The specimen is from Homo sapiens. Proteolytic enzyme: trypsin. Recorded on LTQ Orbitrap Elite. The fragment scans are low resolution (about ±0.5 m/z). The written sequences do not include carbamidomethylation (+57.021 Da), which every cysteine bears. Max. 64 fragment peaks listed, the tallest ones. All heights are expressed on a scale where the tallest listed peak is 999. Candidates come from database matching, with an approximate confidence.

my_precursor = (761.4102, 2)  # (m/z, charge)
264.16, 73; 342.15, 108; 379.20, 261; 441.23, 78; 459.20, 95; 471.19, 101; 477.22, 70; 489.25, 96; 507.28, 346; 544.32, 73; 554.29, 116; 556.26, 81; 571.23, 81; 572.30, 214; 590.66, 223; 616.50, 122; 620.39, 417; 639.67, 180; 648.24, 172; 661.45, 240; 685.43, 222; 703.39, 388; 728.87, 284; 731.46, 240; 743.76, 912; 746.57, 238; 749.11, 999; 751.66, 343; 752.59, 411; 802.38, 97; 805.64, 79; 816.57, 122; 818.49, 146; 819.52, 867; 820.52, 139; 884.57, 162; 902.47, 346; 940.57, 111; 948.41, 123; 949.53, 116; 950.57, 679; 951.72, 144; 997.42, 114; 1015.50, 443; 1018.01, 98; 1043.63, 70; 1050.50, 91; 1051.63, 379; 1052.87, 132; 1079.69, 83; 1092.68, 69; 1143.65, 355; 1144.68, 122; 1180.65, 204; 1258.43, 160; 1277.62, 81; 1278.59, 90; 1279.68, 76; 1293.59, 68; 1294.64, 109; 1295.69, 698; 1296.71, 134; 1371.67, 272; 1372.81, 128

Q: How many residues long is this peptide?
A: The peptide is 13 residues long.

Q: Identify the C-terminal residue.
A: K (lysine).

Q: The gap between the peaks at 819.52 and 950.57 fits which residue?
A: The two peaks differ by 131.05; this matches methionine (M), residue mass 131.04.

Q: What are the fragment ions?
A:
| m/z | ion |
|---|---|
| 264.16 | y2 |
| 342.15 | b3 |
| 379.20 | y3 |
| 471.19 | b4 |
| 489.25 | y4-18 |
| 507.28 | y4 |
| 544.32 | a5 |
| 554.29 | b5-18 |
| 572.30 | b5 |
| 620.39 | y5 |
| 685.43 | b6-18 |
| 703.39 | b6 |
| 731.46 | y6-17 |
| 752.59 | parent-18^2+ |
| 819.52 | y7 |
| 820.52 | y7 iso1 |
| 902.47 | b8 |
| 950.57 | y8 |
| 951.72 | y8 iso1 |
| 1015.50 | b9 |
| 1051.63 | y9 |
| 1143.65 | b10 |
| 1144.68 | b10 iso1 |
| 1180.65 | y10 |
| 1277.62 | y11-18 |
| 1295.69 | y11 |
| 1296.71 | y11 iso1 |
| 1371.67 | b12 |
| 1372.81 | b12 iso1 |

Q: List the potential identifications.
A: IIDETMAQLQDLK[Label:2H(4)]
P(correct): 99%
Not ruled out: none close

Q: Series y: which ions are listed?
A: y2, y3, y4, y5, y7, y8, y9, y10 and y11.

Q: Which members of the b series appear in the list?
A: b3, b4, b5, b6, b8, b9, b10 and b12.

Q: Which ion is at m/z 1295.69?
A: At m/z 1295.69: y11, corresponding to the last 11 residues (DETMAQLQDLK), charge 1+.